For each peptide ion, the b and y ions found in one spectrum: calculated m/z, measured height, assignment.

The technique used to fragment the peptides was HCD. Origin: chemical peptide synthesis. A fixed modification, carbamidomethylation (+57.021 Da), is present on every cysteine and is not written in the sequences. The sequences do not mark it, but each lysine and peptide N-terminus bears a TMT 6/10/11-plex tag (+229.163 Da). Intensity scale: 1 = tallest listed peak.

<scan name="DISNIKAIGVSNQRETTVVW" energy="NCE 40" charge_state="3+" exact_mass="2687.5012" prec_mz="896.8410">
<peakList>
  <pt moz="205.097" rel="0.38" annotation="y1"/>
  <pt moz="304.166" rel="0.16" annotation="y2"/>
  <pt moz="345.197" rel="1.00" annotation="b1"/>
  <pt moz="458.281" rel="0.23" annotation="b2"/>
  <pt moz="545.313" rel="0.17" annotation="b3"/>
  <pt moz="565.353" rel="0.56" annotation="b6^2"/>
  <pt moz="600.871" rel="0.48" annotation="b7^2"/>
  <pt moz="657.413" rel="0.29" annotation="b8^2"/>
  <pt moz="659.356" rel="0.32" annotation="b4"/>
  <pt moz="685.924" rel="0.25" annotation="b9^2"/>
  <pt moz="735.458" rel="0.14" annotation="b10^2"/>
  <pt moz="772.440" rel="0.15" annotation="b5"/>
  <pt moz="778.974" rel="0.06" annotation="b11^2"/>
  <pt moz="835.996" rel="0.06" annotation="b12^2"/>
  <pt moz="890.473" rel="0.03" annotation="y7"/>
  <pt moz="900.025" rel="0.05" annotation="b13^2"/>
  <pt moz="959.041" rel="0.02" annotation="y15^2"/>
  <pt moz="1015.583" rel="0.03" annotation="y16^2"/>
  <pt moz="1018.532" rel="0.02" annotation="y8"/>
  <pt moz="1042.597" rel="0.02" annotation="b15^2"/>
  <pt moz="1093.121" rel="0.02" annotation="b16^2"/>
  <pt moz="1116.121" rel="0.03" annotation="y18^2"/>
  <pt moz="1132.575" rel="0.02" annotation="y9"/>
  <pt moz="1143.645" rel="0.06" annotation="b17^2"/>
  <pt moz="1172.663" rel="0.03" annotation="y19^2"/>
  <pt moz="1193.179" rel="0.02" annotation="b18^2"/>
  <pt moz="1200.735" rel="0.02" annotation="b7"/>
  <pt moz="1219.607" rel="0.06" annotation="y10"/>
  <pt moz="1242.713" rel="0.01" annotation="b19^2"/>
  <pt moz="1313.819" rel="0.02" annotation="b8"/>
  <pt moz="1318.675" rel="0.02" annotation="y11"/>
  <pt moz="1375.696" rel="0.13" annotation="y12"/>
  <pt moz="1488.781" rel="0.05" annotation="y13"/>
  <pt moz="1559.818" rel="0.06" annotation="y14"/>
</peakList>
</scan>

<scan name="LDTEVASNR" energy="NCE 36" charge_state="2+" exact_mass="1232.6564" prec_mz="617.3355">
<peakList>
  <pt moz="175.119" rel="1.00" annotation="y1"/>
  <pt moz="289.162" rel="0.04" annotation="y2"/>
  <pt moz="343.254" rel="0.28" annotation="b1"/>
  <pt moz="376.194" rel="0.06" annotation="y3"/>
  <pt moz="447.231" rel="0.09" annotation="y4"/>
  <pt moz="458.281" rel="0.64" annotation="b2"/>
  <pt moz="546.299" rel="0.28" annotation="y5"/>
  <pt moz="559.329" rel="0.11" annotation="b3"/>
  <pt moz="675.342" rel="0.05" annotation="y6"/>
  <pt moz="688.371" rel="0.55" annotation="b4"/>
  <pt moz="776.390" rel="0.30" annotation="y7"/>
  <pt moz="787.440" rel="0.26" annotation="b5"/>
  <pt moz="858.477" rel="0.11" annotation="b6"/>
  <pt moz="891.417" rel="0.12" annotation="y8"/>
  <pt moz="945.509" rel="0.04" annotation="b7"/>
</peakList>
</scan>

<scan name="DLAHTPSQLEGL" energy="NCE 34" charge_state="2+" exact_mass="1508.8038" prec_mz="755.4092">
<peakList>
  <pt moz="132.102" rel="0.10" annotation="y1"/>
  <pt moz="189.123" rel="0.06" annotation="y2"/>
  <pt moz="318.166" rel="0.03" annotation="y3"/>
  <pt moz="345.197" rel="0.39" annotation="b1"/>
  <pt moz="432.742" rel="0.11" annotation="b6^2"/>
  <pt moz="458.281" rel="0.26" annotation="b2"/>
  <pt moz="476.258" rel="0.40" annotation="b7^2"/>
  <pt moz="529.318" rel="1.00" annotation="b3"/>
  <pt moz="540.288" rel="0.60" annotation="b8^2"/>
  <pt moz="596.830" rel="0.25" annotation="b9^2"/>
  <pt moz="661.351" rel="0.15" annotation="b10^2"/>
  <pt moz="666.377" rel="0.89" annotation="b4"/>
  <pt moz="689.862" rel="0.09" annotation="b11^2"/>
  <pt moz="743.393" rel="0.10" annotation="y7"/>
  <pt moz="767.425" rel="0.72" annotation="b5"/>
  <pt moz="951.510" rel="0.03" annotation="b7"/>
</peakList>
</scan>

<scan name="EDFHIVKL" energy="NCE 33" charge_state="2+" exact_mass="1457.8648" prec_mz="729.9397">
<peakList>
  <pt moz="359.213" rel="0.24" annotation="b1"/>
  <pt moz="379.687" rel="0.04" annotation="b4^2"/>
  <pt moz="419.789" rel="0.03" annotation="y5^2"/>
  <pt moz="474.240" rel="1.00" annotation="b2"/>
  <pt moz="489.360" rel="0.61" annotation="y2"/>
  <pt moz="493.323" rel="0.02" annotation="y6^2"/>
  <pt moz="550.837" rel="0.02" annotation="y7^2"/>
  <pt moz="588.428" rel="0.64" annotation="y3"/>
  <pt moz="621.308" rel="0.31" annotation="b3"/>
  <pt moz="664.392" rel="0.74" annotation="b7^2"/>
  <pt moz="701.512" rel="0.43" annotation="y4"/>
  <pt moz="758.367" rel="0.65" annotation="b4"/>
  <pt moz="838.571" rel="0.29" annotation="y5"/>
  <pt moz="871.451" rel="0.45" annotation="b5"/>
  <pt moz="970.520" rel="0.27" annotation="b6"/>
  <pt moz="985.640" rel="0.39" annotation="y6"/>
  <pt moz="1100.667" rel="0.14" annotation="y7"/>
</peakList>
</scan>

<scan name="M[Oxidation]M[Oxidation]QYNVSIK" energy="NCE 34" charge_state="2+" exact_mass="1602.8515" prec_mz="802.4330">
<peakList>
  <pt moz="376.276" rel="1.00" annotation="y1"/>
  <pt moz="377.206" rel="0.20" annotation="b1"/>
  <pt moz="489.360" rel="0.30" annotation="y2"/>
  <pt moz="524.241" rel="0.02" annotation="b2"/>
  <pt moz="576.392" rel="0.67" annotation="y3"/>
  <pt moz="652.300" rel="0.05" annotation="b3"/>
  <pt moz="675.460" rel="0.19" annotation="y4"/>
  <pt moz="789.503" rel="0.27" annotation="y5"/>
  <pt moz="815.363" rel="0.04" annotation="b4"/>
  <pt moz="929.406" rel="0.04" annotation="b5"/>
  <pt moz="952.567" rel="0.19" annotation="y6"/>
  <pt moz="1028.474" rel="0.02" annotation="b6"/>
  <pt moz="1080.625" rel="0.09" annotation="y7"/>
  <pt moz="1227.661" rel="0.04" annotation="y8"/>
</peakList>
</scan>

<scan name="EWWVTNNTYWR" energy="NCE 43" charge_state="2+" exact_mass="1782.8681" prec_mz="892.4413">
<peakList>
  <pt moz="175.119" rel="0.58" annotation="y1"/>
  <pt moz="359.213" rel="1.00" annotation="b1"/>
  <pt moz="361.198" rel="0.14" annotation="y2"/>
  <pt moz="524.262" rel="0.07" annotation="y3"/>
  <pt moz="545.292" rel="0.58" annotation="b2"/>
  <pt moz="625.309" rel="0.07" annotation="y4"/>
  <pt moz="731.371" rel="0.43" annotation="b3"/>
  <pt moz="830.440" rel="0.25" annotation="b4"/>
  <pt moz="853.395" rel="0.08" annotation="y6"/>
  <pt moz="931.488" rel="0.06" annotation="b5"/>
  <pt moz="954.443" rel="0.09" annotation="y7"/>
  <pt moz="1045.530" rel="0.04" annotation="b6"/>
  <pt moz="1053.511" rel="0.07" annotation="y8"/>
  <pt moz="1239.591" rel="0.05" annotation="y9"/>
  <pt moz="1425.670" rel="0.05" annotation="y10"/>
</peakList>
</scan>

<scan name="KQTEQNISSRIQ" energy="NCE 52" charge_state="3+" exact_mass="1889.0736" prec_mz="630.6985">
<peakList>
  <pt moz="147.076" rel="1.00" annotation="y1"/>
  <pt moz="260.160" rel="0.29" annotation="y2"/>
  <pt moz="294.218" rel="0.36" annotation="b1^2"/>
  <pt moz="358.247" rel="0.36" annotation="b2^2"/>
  <pt moz="408.771" rel="0.39" annotation="b3^2"/>
  <pt moz="416.262" rel="0.15" annotation="y3"/>
  <pt moz="473.292" rel="0.80" annotation="b4^2"/>
  <pt moz="503.294" rel="0.20" annotation="y4"/>
  <pt moz="537.321" rel="0.64" annotation="b5^2"/>
  <pt moz="587.428" rel="0.20" annotation="b1"/>
  <pt moz="590.326" rel="0.30" annotation="y5"/>
  <pt moz="594.343" rel="0.62" annotation="b6^2"/>
  <pt moz="703.410" rel="0.08" annotation="y6"/>
  <pt moz="715.487" rel="0.07" annotation="b2"/>
  <pt moz="816.534" rel="0.03" annotation="b3"/>
  <pt moz="817.453" rel="0.09" annotation="y7"/>
  <pt moz="945.511" rel="0.10" annotation="y8"/>
  <pt moz="1074.554" rel="0.04" annotation="y9"/>
  <pt moz="1187.678" rel="0.03" annotation="b6"/>
</peakList>
</scan>

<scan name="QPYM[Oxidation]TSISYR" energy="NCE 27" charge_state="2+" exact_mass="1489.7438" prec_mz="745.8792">
<peakList>
  <pt moz="175.119" rel="0.11" annotation="y1"/>
  <pt moz="338.182" rel="0.02" annotation="y2"/>
  <pt moz="358.229" rel="1.00" annotation="b1"/>
  <pt moz="425.214" rel="0.02" annotation="y3"/>
  <pt moz="567.268" rel="0.05" annotation="y9^2"/>
  <pt moz="618.345" rel="0.02" annotation="b3"/>
  <pt moz="625.330" rel="0.03" annotation="y5"/>
  <pt moz="726.378" rel="0.02" annotation="y6"/>
  <pt moz="765.380" rel="0.01" annotation="b4"/>
  <pt moz="1066.544" rel="0.02" annotation="b7"/>
  <pt moz="1133.530" rel="0.20" annotation="y9"/>
  <pt moz="1153.576" rel="0.01" annotation="b8"/>
  <pt moz="1316.639" rel="0.01" annotation="b9"/>
</peakList>
</scan>